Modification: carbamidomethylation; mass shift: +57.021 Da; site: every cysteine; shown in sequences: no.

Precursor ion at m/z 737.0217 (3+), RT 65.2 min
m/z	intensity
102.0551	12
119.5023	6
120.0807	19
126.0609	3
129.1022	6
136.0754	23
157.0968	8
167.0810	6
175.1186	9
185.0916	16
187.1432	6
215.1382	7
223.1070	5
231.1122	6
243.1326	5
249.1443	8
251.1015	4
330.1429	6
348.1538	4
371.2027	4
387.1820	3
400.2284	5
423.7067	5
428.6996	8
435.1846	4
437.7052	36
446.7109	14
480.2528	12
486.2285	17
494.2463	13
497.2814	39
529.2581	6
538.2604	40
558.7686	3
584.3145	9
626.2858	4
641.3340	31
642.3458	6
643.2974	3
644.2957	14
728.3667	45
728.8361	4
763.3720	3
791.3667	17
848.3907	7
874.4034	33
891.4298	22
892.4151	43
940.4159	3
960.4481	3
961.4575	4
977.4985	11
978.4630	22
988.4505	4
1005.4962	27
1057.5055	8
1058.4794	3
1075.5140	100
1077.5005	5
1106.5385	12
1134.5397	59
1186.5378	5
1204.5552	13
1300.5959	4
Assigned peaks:
ion	m/z
y1+ +R	175.1186
y3+ +PQ	400.2284
y4+ +P	497.2814
y4++	249.1443
y5+ +S	584.3145
y6+ +G	641.3340
y7+ +S	728.3667
y8+ +Y	891.4298
y9+ +S	978.4630
y10+ +P	1075.5140
y10++	538.2604
y11+ +E	1204.5552
b3+ +RVD	371.2027
b4+ +D	486.2285
b6+ +GT	644.2957
b7+ +F	791.3667
b8+ +T	892.4151
b8++	446.7109
b9+ +I	1005.4962
b10+ +E	1134.5397
y4-NH3+	480.2528
y9-H2O+	960.4481
y10-H2O+	1057.5055
y10-NH3+	1058.4794
y10-H2O++	529.2581
y11-H2O+	1186.5378
b2-NH3++	120.0807
b6-H2O+	626.2858
b7-H2O++	387.1820
b8-H2O+	874.4034
b8-H2O++	437.7052
b9-H2O++	494.2463
b10-H2O++	558.7686
a7+	763.3720
a9+	977.4985
a10+	1106.5385
internal PS-CO	157.0968
internal PS-H2O	167.0810
internal PS	185.0916
internal TI-CO	187.1432
internal TI	215.1382
internal SY-CO	223.1070
internal IE	243.1326
internal SY	251.1015
internal PSY-H2O	330.1429
internal PSY	348.1538
internal PSYS	435.1846
immonium E	102.0551
immonium Y	136.0754
Hits:
1) RVDDGTFTIEPSYSGSPPQR (confident)
Share of listed intensity explained: 92% | Backbone bonds with an ion: 15 of 19 | Measured neutral mass: 2208.043 Da | Order taken from the database: R1-D3, G5-T6, P18-Q19

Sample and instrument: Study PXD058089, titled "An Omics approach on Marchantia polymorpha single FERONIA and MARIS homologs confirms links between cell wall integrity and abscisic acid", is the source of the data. Species of origin: Marchantia polymorpha. Sample details: run type: fraction series; material: thallus with rhizoids; pooled conditions: Tak-1, Tak-2, Mpfer-1, Mpmri-1; extract: strong cation exchange fractionation; fraction: SCX fraction 7. Protein cleavage by trypsin. Peptides were fragmented with HCD and the spectra were recorded on Q Exactive Plus.